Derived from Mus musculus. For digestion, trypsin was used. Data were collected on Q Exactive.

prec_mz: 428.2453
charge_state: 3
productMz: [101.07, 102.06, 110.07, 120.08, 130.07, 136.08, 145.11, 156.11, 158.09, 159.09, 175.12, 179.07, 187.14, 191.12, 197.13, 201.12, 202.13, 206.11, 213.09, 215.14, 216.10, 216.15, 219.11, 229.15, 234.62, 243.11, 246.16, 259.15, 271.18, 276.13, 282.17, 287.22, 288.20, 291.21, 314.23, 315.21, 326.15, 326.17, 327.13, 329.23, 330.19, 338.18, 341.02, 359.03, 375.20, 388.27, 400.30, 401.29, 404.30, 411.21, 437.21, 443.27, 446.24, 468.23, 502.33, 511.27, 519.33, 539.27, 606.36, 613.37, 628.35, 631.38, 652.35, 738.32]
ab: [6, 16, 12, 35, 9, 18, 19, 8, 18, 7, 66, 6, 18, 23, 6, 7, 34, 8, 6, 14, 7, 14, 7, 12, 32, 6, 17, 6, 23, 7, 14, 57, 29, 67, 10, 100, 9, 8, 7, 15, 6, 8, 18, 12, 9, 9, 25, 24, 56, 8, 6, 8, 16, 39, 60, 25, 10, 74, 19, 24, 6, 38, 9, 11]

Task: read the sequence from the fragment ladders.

The precursor, m/z 428.2453 with charge state 3+, has neutral mass 1281.714 Da.

y series, C-terminal residue first, counted from water plus a proton (19.018):
y1 175.12: +156.10 = R
y2 288.20: +113.08 = L/I
y3 401.29: +113.09 = L/I
y4 502.33: +101.04 = T
y5 631.38: +129.05 = E
From the last y ion up to MH+: 651.34 = an open gap

b series, read from the N-terminus, starting from a proton (1.007):
b1 282.17: +281.16 = H with the terminal +144.10
b2 411.21: +129.04 = E
b3 468.23: +57.02 = G
b4 539.27: +71.04 = A
b5 652.35: +113.08 = L/I

matched_peptide = [iTRAQ4plex]-HEGALETLLR; calculated_mass = 1281.716 Da. Note that the steps do not separate L from I.

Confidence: near certain
Fragment assignments:
y1	175.12
y2	288.20
y3	401.29
y4	502.33
y5	631.38
b1	282.17
b2	411.21
b2^2	206.11
b3	468.23
b3^2	234.62
b4	539.27
b5	652.35
y1-17	158.09
y2-17	271.18
y5-18	613.37
a4	511.27
immonium E	102.06
immonium H	110.07
whole tag	145.11